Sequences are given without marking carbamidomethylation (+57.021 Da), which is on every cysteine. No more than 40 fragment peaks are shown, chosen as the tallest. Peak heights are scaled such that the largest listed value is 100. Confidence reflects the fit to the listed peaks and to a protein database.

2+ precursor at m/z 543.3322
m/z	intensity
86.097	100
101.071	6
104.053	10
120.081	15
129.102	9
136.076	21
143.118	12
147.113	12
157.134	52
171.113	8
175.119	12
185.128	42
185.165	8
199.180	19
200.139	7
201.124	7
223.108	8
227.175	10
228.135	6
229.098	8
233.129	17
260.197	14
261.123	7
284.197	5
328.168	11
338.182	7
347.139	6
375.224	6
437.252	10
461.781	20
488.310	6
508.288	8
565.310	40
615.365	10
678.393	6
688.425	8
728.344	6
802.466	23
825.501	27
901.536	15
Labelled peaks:
86.097	imm(L/I)
129.102	y1-H2O
147.113	y1
157.134	a2
185.128	b2
199.180	int(LL-CO)
201.124	int(SL)
227.175	int(LL)
260.197	y2
284.197	b3
375.224	y3
488.310	y4
688.425	y6
802.466	y7
901.536	y8
ID: ALVNSLLDIK
ID confidence: very strong, 99%
Mods: none | Molecular formula: C49H88N12O15 | Cleavages seen: 7 of 9 | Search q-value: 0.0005 | Residues the ladder does not order: A1-L2, S5-L6

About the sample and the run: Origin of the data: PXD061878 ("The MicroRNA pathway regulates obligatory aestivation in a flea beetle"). This one is from Psylliodes chrysocephalus. The sample: material: whole body, adult females (pool of 4). Digestion of the proteins employed trypsin. The spectra come from Q Exactive, and fragmentation was by HCD.